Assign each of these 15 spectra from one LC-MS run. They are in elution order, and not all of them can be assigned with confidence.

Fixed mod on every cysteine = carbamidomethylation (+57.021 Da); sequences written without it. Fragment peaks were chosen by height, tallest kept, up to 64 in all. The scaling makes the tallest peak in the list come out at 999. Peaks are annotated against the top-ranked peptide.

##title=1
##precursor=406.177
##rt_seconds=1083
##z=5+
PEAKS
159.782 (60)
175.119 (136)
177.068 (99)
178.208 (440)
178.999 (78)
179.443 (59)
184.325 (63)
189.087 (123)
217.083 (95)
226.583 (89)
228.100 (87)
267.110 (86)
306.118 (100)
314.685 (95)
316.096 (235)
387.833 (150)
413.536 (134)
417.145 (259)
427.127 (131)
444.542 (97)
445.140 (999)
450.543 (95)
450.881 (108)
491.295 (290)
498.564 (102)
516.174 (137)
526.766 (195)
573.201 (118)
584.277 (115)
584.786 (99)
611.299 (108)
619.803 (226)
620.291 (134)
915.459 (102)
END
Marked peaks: no ion series assigned
Match: no peptide assigned
Measured neutral mass: 2025.849 Da

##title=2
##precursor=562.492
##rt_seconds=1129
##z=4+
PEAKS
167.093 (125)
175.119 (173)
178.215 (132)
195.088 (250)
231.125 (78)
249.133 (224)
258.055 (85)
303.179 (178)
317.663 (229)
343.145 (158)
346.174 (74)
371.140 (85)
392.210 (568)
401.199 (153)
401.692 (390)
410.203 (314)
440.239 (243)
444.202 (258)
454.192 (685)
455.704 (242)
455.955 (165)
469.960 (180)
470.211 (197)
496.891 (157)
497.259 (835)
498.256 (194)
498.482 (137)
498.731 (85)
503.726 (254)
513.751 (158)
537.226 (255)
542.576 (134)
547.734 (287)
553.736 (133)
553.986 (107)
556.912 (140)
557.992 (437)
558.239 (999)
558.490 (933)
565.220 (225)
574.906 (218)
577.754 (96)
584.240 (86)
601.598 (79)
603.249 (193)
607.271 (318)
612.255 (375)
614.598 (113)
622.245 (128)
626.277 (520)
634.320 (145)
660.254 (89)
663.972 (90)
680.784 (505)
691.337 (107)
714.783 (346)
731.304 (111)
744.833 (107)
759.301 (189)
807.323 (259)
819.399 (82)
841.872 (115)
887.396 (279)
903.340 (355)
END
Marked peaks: 175.12 (y1 +R), 303.18 (y2 +Q), 440.24 (y3 +H), 497.26 (y4 +G), 249.13 (y4 2+), 634.32 (y5 +H), 317.66 (y5 2+), 691.34 (y6 +G), 346.17 (y6 2+), 819.40 (y7 +Q), 410.20 (y7 2+), 547.73 (y9 2+ +CD), 612.26 (y10 2+ +E), 680.78 (y11 2+ +H), 454.19 (y11 3+), 744.83 (y12 2+ +K), 496.89 (y12 3+), 542.58 (y13 3+ +H), 841.87 (y14 2+ +G), 607.27 (y15 3+ +H), 626.28 (y16 3+ +G), 469.96 (y16 4+), 663.97 (y17 3+ +L), 258.06 (b2 +CN[Ammonia-loss]), 371.14 (b3 +L), 565.22 (b5 +GH), 622.25 (b6 +G), 759.30 (b7 +H), 887.40 (b8 +K), 444.20 (b8 2+), 714.78 (b12 2+), 807.32 (b14 2+ +QG), 584.24 (b15 3+ +H), 603.25 (b16 3+ +G), 401.69 (y7-NH3 2+), 503.73 (b9-H2O 2+), 343.15 (a3), 537.23 (a5), 731.30 (a7), 557.99 (precursor-H2O 4+), 558.24 (precursor-NH3 4+), 167.09 (internal-GH-CO), 195.09 (internal-GH), 470.21 (y16 4+ iso1), 558.49 (precursor-NH3 4+ iso1)
Match: CN[Ammonia-loss]LGHGHKHECDQGHGHQR [85%]; alternatively something else [15%]
Mods: ammonia loss on N2
Measured neutral mass: 2245.939 Da
Order taken from the database: C1-N2, C11-D12

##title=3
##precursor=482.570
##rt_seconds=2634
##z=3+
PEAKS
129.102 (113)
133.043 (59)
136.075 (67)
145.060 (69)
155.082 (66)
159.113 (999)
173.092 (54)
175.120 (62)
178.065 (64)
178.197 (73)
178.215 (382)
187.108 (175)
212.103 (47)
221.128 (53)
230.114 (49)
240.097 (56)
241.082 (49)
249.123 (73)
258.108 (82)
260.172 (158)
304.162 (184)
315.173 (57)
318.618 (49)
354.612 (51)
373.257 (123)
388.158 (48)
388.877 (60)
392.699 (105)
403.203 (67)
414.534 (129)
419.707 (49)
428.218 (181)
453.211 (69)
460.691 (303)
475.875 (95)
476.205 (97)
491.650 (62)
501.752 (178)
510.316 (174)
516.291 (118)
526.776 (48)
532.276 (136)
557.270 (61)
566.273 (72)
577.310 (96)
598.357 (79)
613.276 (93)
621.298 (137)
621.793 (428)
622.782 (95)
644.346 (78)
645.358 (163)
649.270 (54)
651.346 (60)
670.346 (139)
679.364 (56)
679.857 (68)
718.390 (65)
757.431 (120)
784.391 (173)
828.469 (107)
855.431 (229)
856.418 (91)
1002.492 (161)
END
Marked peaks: 260.17 (y2 +AR[Methyl]), 373.26 (y3 +L), 510.32 (y4 +H), 670.35 (y5 +C), 784.39 (y6 +N), 392.70 (y6 2+), 855.43 (y7 +A), 428.22 (y7 2+), 1002.49 (y8 +F), 501.75 (y8 2+), 566.27 (y9 2+ +E), 187.11 (b2 +SV), 419.71 (y7-NH3 2+), 557.27 (y9-H2O 2+), 621.30 (y10-H2O 2+), 621.79 (y10-NH3 2+), 159.11 (a2), 230.11 (internal-QE-CO), 240.10 (internal-QE-H2O), 258.11 (internal-QE), 133.04 (Imm-C(cam))
Match: SVQEFANCHLAR[Methyl] [65%]; alternatively something else [35%]
Measured neutral mass: 1444.688 Da

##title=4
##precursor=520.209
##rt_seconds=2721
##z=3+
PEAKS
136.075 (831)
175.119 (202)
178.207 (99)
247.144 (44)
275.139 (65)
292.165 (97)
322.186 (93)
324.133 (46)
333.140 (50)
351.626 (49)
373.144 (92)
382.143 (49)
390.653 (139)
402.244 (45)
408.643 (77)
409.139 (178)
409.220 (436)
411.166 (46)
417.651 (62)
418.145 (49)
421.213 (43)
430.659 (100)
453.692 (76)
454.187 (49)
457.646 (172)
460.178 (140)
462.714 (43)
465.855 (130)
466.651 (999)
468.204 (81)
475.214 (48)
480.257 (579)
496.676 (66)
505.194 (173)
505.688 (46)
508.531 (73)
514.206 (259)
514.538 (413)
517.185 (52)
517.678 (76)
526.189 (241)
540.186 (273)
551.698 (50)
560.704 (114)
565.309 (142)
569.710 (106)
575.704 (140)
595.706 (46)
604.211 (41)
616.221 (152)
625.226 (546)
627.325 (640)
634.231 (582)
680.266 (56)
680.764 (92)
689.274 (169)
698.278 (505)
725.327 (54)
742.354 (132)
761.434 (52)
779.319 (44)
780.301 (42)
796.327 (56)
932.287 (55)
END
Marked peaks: 175.12 (y1 +R), 322.19 (y2 +F), 409.22 (y3 +S), 480.26 (y4 +A), 627.33 (y5 +F), 780.30 (y6 +D[Cation:Ca]), 390.65 (y6 2+), 505.19 (y8 2+ +ND), 569.71 (y9 2+ +E), 634.23 (y10 2+ +E), 698.28 (y11 2+ +K), 465.86 (y11 3+), 292.17 (b2 +YK), 421.21 (b3 +E), 779.32 (b6 +END), 932.29 (b7 +D[Cation:Ca]), 466.65 (b7 2+), 540.19 (b8 2+ +F), 575.70 (b9 2+ +A), 382.14 (y6-NH3 2+), 496.68 (y8-NH3 2+), 560.70 (y9-H2O 2+), 625.23 (y10-H2O 2+), 689.27 (y11-H2O 2+), 275.14 (b2-NH3), 324.13 (b5-NH3 2+), 457.65 (b7-H2O 2+), 514.21 (precursor-H2O 3+), 514.54 (precursor-NH3 3+), 136.08 (Imm-Y)
Match: YKEENDDFASFR plus a calcium ion in place of two protons (+37.947 Da), site not determined [90%]
Measured neutral mass: 1557.605 Da

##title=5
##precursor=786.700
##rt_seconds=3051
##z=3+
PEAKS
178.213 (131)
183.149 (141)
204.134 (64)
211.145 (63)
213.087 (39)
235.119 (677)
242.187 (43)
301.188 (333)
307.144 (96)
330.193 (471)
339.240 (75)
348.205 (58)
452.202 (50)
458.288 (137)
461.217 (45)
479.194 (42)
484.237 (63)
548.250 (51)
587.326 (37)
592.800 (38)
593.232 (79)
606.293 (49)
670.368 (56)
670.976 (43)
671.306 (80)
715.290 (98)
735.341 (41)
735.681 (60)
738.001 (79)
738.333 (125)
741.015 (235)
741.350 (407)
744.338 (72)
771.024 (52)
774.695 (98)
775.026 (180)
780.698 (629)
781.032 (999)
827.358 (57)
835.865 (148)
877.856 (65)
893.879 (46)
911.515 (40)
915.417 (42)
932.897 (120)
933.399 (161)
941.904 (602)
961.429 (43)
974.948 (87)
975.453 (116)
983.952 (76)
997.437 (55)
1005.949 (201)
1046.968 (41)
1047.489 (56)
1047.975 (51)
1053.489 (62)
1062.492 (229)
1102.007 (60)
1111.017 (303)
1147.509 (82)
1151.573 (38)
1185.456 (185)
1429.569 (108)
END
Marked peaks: 204.13 (y2 +GK), 301.19 (y3 +P), 461.22 (y4 +C), 548.25 (y5 +S), 1185.46 (y11), 593.23 (y11 2+), 1429.57 (y13 +PF), 715.29 (y13 2+), 835.87 (y15 2+ +IQ), 941.90 (y17 2+ +PD), 1005.95 (y18 2+ +K), 1062.49 (y19 2+ +L), 1111.02 (y20 2+ +P), 741.02 (y20 3+), 235.12 (b2 +HP), 348.21 (b3 +L), 587.33 (b10 2+), 932.90 (y17-H2O 2+), 933.40 (y17-NH3 2+), 997.44 (y18-NH3 2+), 1053.49 (y19-H2O 2+), 1102.01 (y20-H2O 2+), 330.19 (b3-H2O), 458.29 (b4-H2O), 670.37 (b6-H2O), 911.52 (b8-H2O), 780.70 (precursor-H2O 3+), 781.03 (precursor-NH3 3+), 183.15 (internal-PL-CO), 211.15 (internal-PL), 213.09 (internal-PD), 242.19 (internal-LK), 339.24 (internal-PLK), 741.35 (y20 3+ iso1)
Match: HPLKPDIQPFPQSASESCPGK and a calcium ion in place of two protons (+37.947 Da), position not fixed by the fragments [90%]
Measured neutral mass: 2357.078 Da

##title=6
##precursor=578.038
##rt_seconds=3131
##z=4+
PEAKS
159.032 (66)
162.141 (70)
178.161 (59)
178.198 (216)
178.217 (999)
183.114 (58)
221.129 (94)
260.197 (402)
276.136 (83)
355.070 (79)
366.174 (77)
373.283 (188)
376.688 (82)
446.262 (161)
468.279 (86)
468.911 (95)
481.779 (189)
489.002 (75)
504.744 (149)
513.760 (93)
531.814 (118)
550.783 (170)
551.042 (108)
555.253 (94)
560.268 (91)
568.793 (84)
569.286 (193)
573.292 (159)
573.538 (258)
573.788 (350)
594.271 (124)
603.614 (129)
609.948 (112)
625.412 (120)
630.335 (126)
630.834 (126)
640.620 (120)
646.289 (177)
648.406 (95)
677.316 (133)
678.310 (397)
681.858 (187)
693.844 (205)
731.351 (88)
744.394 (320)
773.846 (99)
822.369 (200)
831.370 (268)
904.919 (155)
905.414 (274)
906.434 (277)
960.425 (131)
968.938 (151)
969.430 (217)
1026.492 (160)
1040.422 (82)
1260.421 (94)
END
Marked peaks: 260.20 (y2 +LK), 373.28 (y3 +L), 648.41 (y5 +FQ), 625.41 (b5), 446.26 (b7 2+ +EH), 481.78 (b8 2+ +A), 693.84 (b12 2+), 773.85 (b13 2+ +C), 831.37 (b14 2+ +D), 904.92 (b15 2+ +F), 603.61 (b15 3+), 968.94 (b16 2+ +Q), 646.29 (b16 3+), 906.43 (y7-NH3), 822.37 (b14-H2O 2+), 960.43 (b16-NH3 2+), 573.54 (precursor-H2O 4+), 573.79 (precursor-NH3 4+), 905.41 (b15 2+ iso1)
Match: VRQLKEHAVEGDCDFQLLK, carrying an aluminium ion in place of three protons (+23.958 Da) at an undetermined site [90%]
Measured neutral mass: 2308.123 Da

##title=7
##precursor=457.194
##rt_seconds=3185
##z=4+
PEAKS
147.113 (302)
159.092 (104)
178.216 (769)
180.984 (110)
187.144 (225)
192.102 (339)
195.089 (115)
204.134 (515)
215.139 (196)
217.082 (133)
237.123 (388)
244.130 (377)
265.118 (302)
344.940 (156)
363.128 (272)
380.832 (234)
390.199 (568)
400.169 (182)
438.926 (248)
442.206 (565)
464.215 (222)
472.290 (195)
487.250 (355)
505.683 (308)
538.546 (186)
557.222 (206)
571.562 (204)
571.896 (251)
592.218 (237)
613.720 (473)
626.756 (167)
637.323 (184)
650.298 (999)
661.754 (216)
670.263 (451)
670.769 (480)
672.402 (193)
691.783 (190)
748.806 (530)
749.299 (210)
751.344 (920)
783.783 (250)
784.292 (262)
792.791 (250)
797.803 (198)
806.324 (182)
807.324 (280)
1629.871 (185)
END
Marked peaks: no ion series assigned
Match: unassigned
Measured neutral mass: 1824.747 Da

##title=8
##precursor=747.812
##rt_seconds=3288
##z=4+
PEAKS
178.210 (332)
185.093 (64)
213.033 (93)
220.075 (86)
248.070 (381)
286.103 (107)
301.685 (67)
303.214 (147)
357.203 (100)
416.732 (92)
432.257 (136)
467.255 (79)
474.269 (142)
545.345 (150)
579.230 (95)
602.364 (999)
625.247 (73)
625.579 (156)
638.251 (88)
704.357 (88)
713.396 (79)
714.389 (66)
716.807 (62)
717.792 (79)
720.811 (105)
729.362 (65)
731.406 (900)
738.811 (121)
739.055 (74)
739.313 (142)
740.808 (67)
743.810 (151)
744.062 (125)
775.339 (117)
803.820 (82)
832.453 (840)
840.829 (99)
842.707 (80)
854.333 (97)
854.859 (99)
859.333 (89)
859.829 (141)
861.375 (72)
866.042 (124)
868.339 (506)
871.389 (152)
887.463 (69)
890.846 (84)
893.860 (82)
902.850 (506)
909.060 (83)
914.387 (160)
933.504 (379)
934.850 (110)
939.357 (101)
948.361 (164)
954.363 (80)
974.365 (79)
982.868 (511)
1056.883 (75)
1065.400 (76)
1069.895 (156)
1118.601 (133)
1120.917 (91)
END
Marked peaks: no ion series assigned
Match: no reliable match
Measured neutral mass: 2987.219 Da

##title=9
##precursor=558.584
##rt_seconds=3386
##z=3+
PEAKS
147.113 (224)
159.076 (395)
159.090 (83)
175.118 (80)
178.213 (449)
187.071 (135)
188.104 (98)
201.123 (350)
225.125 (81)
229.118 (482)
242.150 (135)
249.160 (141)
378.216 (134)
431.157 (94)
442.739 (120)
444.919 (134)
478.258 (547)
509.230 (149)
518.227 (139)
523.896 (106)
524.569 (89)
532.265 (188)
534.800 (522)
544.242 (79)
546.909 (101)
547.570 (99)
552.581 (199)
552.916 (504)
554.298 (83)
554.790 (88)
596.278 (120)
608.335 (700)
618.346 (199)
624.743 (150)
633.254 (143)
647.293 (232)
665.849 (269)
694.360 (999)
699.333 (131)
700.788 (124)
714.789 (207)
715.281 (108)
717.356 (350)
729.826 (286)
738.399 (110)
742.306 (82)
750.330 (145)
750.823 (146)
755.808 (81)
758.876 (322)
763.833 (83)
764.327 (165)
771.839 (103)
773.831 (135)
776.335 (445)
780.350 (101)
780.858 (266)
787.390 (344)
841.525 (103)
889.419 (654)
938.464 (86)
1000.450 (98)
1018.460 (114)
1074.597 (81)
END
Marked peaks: 147.11 (y1 +K), 729.83 (y11 2+), 780.35 (y12 2+ +T), 633.25 (b10 2+), 714.79 (b11 2+ +Y), 771.84 (y12-NH3 2+), 624.74 (b10-NH3 2+), 755.81 (b12-NH3 2+), 188.10 (a2), 552.58 (precursor-H2O 3+)
Match: NTYEKYLGEEYVK plus a calcium ion in place of two protons (+37.947 Da), site not determined [25%]; alternatively something else [75%]
Measured neutral mass: 1672.730 Da

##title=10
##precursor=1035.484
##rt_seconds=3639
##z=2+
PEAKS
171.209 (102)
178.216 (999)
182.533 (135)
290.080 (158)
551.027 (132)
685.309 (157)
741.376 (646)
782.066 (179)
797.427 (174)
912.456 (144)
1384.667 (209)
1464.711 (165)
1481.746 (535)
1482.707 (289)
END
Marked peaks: 797.43 (y8), 912.46 (y9 +N[Deamidated]), 1481.75 (y14), 741.38 (y14 2+), 1464.71 (y14-NH3), 290.08 (internal-CE)
Match: VACEEPPFVEN[Deamidated]GAANLHSK [60%]; alternatively something else [40%]
Measured neutral mass: 2068.953 Da

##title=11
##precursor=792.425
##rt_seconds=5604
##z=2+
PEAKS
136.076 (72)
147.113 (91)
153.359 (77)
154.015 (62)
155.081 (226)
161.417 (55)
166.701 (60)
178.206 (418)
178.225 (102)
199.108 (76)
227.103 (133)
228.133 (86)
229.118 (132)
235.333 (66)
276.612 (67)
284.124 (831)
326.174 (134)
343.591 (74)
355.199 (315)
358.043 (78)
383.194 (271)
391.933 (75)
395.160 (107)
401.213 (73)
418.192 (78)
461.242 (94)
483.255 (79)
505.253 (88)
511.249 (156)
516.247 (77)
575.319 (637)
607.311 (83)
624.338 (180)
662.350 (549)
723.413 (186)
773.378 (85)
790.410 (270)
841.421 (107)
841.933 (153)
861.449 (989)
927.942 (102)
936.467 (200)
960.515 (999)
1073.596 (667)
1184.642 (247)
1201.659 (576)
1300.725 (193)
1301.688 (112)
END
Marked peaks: 147.11 (y1 +K), 575.32 (y4 +PW[Dioxidation]L), 662.35 (y5 +S), 790.41 (y6 +Q), 861.45 (y7 +A), 960.52 (y8 +V), 1073.60 (y9 +L), 1201.66 (y10 +Q), 1300.73 (y11 +V), 155.08 (b2 +GP), 284.12 (b3 +E), 383.19 (b4 +V), 511.25 (b5 +Q), 624.34 (b6 +L), 461.24 (y3-NH3), 773.38 (y6-NH3), 1184.64 (y10-NH3), 607.31 (b6-NH3), 355.20 (a4), 483.26 (a5), 199.11 (internal-PE-CO), 227.10 (internal-PE), 228.13 (internal-VQ), 229.12 (internal-EV), 516.25 (internal-SPW[Dioxidation]L)
Match: GPEVQLVAQSPW[Dioxidation]LK [85%]; alternatively something else [15%]
Mods: dioxidation on W12
Measured neutral mass: 1582.835 Da
Order taken from the database: G1-P2, P11-L13

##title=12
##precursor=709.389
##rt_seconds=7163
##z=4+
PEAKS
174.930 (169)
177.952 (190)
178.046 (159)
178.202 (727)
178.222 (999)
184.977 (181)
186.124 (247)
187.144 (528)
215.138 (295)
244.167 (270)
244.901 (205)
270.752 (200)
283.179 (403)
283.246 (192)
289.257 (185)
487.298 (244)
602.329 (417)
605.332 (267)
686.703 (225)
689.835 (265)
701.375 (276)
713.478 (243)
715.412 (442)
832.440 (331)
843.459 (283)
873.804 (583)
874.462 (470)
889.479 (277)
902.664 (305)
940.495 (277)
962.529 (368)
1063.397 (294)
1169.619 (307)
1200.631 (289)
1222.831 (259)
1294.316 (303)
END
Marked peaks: 487.30 (y4), 602.33 (y5 +D), 715.41 (y6 +L), 843.46 (y7 +Q), 1200.63 (y10 +DEI), 873.80 (y23 3+), 215.14 (b2 +IT), 187.14 (a2), 283.18 (internal-PGK)
Match: ITPGKPYILM[Oxidation]VPGHLDEIQLDIQAR picked at isotope +1 [30%]; alternatively ITPGKPYILMVP[Oxidation]GHLDEIQLDIQAR picked at isotope +1 [25%]; alternatively ITP[Oxidation]GKPYILMVPGHLDEIQLDIQAR picked at isotope +1 [25%]; alternatively something else [20%]
Too few site-determining ions to place the modification firmly.
Measured neutral mass: 2833.527 Da (M+1 peak)

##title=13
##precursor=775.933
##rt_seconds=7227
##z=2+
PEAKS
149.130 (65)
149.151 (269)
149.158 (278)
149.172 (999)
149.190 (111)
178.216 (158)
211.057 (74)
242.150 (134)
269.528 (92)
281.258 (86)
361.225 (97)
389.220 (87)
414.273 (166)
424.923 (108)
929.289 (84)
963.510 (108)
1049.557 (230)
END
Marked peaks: 414.27 (y4), 1049.56 (y10), 242.15 (b3 +GLA), 389.22 (b4 +F), 361.23 (a4)
Match: GLAFISSGLQYPGIK [90%]
Mods: none
Measured neutral mass: 1549.851 Da
Specificity: one end was not made by the enzyme
Order taken from the database: G1-A3, S6-Y11, P12-K15

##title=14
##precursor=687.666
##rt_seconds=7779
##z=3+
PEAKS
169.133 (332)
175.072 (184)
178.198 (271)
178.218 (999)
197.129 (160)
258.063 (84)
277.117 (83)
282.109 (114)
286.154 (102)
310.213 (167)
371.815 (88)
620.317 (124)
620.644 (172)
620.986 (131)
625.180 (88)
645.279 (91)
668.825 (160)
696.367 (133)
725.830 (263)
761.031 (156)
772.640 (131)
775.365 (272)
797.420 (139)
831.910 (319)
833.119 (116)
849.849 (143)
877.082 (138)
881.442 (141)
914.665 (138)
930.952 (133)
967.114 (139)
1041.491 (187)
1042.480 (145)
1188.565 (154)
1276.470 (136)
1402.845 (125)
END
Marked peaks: 696.37 (y5), 797.42 (y6 +T), 1041.49 (y8 +ED), 1188.57 (y9 +F), 725.83 (y11 2+ +DF), 775.37 (y12 2+ +V), 831.91 (y13 2+ +L), 881.44 (y14 2+ +V), 620.32 (y15 3+ +P), 282.11 (b3-H2O), 175.07 (a2), 310.21 (internal-PVL)
Match: DSPVLVDFFEDTESYR[Methyl]K [70%]; alternatively DSPVLVDFFEDTE[Methyl]SYRK [15%]; alternatively something else [15%]
Too few site-determining ions to place the modification firmly.
Measured neutral mass: 2059.976 Da

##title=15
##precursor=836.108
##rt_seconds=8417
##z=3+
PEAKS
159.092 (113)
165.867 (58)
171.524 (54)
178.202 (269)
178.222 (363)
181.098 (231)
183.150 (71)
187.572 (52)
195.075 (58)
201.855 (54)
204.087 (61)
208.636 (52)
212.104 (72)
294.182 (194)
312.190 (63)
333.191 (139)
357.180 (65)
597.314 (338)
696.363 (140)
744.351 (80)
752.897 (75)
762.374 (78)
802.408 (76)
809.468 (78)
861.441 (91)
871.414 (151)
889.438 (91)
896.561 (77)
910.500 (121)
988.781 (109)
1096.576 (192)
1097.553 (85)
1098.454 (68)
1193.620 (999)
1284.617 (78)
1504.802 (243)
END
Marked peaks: 333.19 (y2 +WK), 696.36 (y5 +TYV), 809.47 (y6 +L), 910.50 (y7 +T), 1096.58 (y9 +GE), 1193.62 (y10 +P), 597.31 (y10 2+), 1504.80 (y13 +PTL), 752.90 (y13 2+), 889.44 (b9), 871.41 (b9-H2O), 294.18 (internal-IPT-H2O), 312.19 (internal-IPT), 159.09 (Imm-W)
Match: GVQTESSTVIPTLPGETLTYVWK [90%]
Mods: none
Measured neutral mass: 2505.302 Da
Specificity: one end was not made by the enzyme
Order taken from the database: G1-V9, P11-L13, G15-E16, T19-V21, W22-K23

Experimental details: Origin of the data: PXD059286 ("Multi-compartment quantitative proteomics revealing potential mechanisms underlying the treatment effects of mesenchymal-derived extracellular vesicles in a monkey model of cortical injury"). The sample derives from Macaca mulatta. The sample: material: depleted plasma; health: cortical injury of primary motor cortex; time: 14 days after injury (before second infusion). Digestion: trypsin. Tandem mass spectra were obtained on Orbitrap Fusion Lumos by means of HCD fragmentation.